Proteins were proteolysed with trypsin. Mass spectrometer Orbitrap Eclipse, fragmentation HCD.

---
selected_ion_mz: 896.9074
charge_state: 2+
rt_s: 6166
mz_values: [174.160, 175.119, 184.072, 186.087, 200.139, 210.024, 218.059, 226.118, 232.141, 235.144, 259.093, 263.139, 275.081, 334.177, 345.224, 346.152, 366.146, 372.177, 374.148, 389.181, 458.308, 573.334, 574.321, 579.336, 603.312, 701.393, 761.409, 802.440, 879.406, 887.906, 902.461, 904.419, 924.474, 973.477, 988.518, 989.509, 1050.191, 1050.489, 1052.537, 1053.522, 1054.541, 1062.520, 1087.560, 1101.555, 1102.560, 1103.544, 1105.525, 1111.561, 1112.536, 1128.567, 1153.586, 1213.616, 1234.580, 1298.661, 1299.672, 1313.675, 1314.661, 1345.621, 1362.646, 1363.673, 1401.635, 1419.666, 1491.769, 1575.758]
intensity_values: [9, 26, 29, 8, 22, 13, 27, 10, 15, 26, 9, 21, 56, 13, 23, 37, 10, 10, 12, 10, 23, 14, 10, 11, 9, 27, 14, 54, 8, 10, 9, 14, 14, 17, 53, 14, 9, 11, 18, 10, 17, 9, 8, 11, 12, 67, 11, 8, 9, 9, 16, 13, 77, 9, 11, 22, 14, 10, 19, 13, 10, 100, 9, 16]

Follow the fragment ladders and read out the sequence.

The neutral mass is 1791.800 Da for the 2+ precursor at m/z 896.9074.

From the C-terminus, the y series, with water plus one proton (19.018) as its origin:
y1 175.119: +156.101 = R
y3 345.224: +170.105 = a gap that could be A + V, or G + L/I
y4 458.308: +113.084 = L/I
y5 573.334: +115.026 = D
y6 701.393: +128.059 = Q
y7 802.440: +101.047 = T
y8 988.518: +186.078 = W
y9 1103.544: +115.026 = D
y10 1234.580: +131.036 = M
y11 1362.646: +128.066 = Q
y12 1419.666: +57.020 = G
y(n) 1575.758: +156.092 = a gap that could be R, or G + V
Taking the last y ion from MH+ leaves 217.05 = a gap that could be C(+57.02) + G

From the N-terminus, the b series, with one proton (1.007) as its origin:
b2 218.059: +217.052 = a gap that could be C(+57.02) + G
b3 275.081: +57.022 = G
b4 374.148: +99.067 = V

Putting the steps together: [217.052 Da]GVGQMDWTQDL[170.105 Da]R. This is not a full sequence. Any L could be I.

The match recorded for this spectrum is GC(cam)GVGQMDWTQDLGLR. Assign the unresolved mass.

- GC(cam): calculated 217.052, observed 217.052
- GL: calculated 170.106, observed 170.105
Whole peptide: calculated 1791.803 Da, measured 1791.800.

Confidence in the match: very high, 99%
Fragment assignments: {"175.12": "y1", "186.09": "int(GQ)", "218.06": "b2", "275.08": "b3", "345.22": "y3", "346.15": "a4", "374.15": "b4", "458.31": "y4", "573.33": "y5", "701.39": "y6", "802.44": "y7", "887.91": "parent-H2O++", "988.52": "y8", "1103.54": "y9", "1234.58": "y10", "1345.62": "y11-NH3", "1362.65": "y11", "1419.67": "y12", "1575.76": "y14"}